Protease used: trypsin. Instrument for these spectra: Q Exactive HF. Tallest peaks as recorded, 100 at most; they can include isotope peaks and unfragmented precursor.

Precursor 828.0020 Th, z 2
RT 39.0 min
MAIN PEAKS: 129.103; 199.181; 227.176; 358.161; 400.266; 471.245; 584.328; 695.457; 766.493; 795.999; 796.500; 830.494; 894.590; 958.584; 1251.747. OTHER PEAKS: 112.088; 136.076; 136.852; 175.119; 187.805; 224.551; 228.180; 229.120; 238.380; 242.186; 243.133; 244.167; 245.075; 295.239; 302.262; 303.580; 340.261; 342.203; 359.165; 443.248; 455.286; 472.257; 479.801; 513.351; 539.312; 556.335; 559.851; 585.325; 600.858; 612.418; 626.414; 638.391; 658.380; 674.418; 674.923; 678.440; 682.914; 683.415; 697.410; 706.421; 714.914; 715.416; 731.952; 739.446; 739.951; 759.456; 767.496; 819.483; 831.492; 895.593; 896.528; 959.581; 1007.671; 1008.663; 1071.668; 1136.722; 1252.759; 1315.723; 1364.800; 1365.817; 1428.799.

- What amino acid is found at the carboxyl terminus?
  K = lysine.

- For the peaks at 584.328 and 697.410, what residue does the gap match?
  The gap amounts to 113.082; the matching residue is leucine or isoleucine (L/I) at residue mass 113.084.

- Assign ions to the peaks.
  199.181 a2+; 227.176 b2+; 766.493 y7-CH4SO+; 795.999 parent-CH4SO++; 894.590 y8-CH4SO+; 358.161 int LDE; 796.500 parent-CH4SO++ iso1; 471.245 int LLDE; 830.494 y7+; 129.103 y1-H2O+; 695.457 y6-CH4SO+; 958.584 y8+; 400.266 y3+; 1251.747 y11-CH4SO+; 584.328 b5+; 1007.671 y9-CH4SO+; 682.914 y12-CH4SO++; 244.167 y2+; 714.914 y12++; 229.120 int LD; 513.351 y4+; 767.496 y7-CH4SO+ iso1; 556.335 a5+; 612.418 y5+; 895.593 y8-CH4SO+ iso1; 831.492 y7+ iso1; 715.416 y12++ iso1; 455.286 b4+; 342.203 int LLD; 1315.723 y11+; 759.456 y6+; 340.261 b3+; 1252.759 y11-CH4SO+ iso1; 479.801 y8++; 683.415 y12-CH4SO++ iso1; 242.186 int LK; 228.180 b2+ iso1; 706.421 b12++; 1071.668 y9+; 245.075 int DE; 243.133 int EL; 658.380 y11++; 959.581 y8+ iso1; 1428.799 y12+; 697.410 b6+; 359.165 int LDE iso1; 896.528 b8+; 600.858 y10++; 819.483 parent-NH3++; 112.088 immonium R-NH3

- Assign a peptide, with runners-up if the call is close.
  LLLDELKAM[+15.9949]VIRPK, confident, 99%

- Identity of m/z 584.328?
  You are looking at b5+ at m/z 584.328, which corresponds to the first 5 residues (LLLDE), charge 1+.

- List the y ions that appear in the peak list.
  y2, y3, y4, y5, y6, y7, y8, y9, y10, y11 and y12.

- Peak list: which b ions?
  b2, b3, b4, b5, b6, b8 and b12.

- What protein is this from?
  DNA-directed RNA polymerase subunit beta (PF1564, Q8U0M3), residues 1097 to 1110.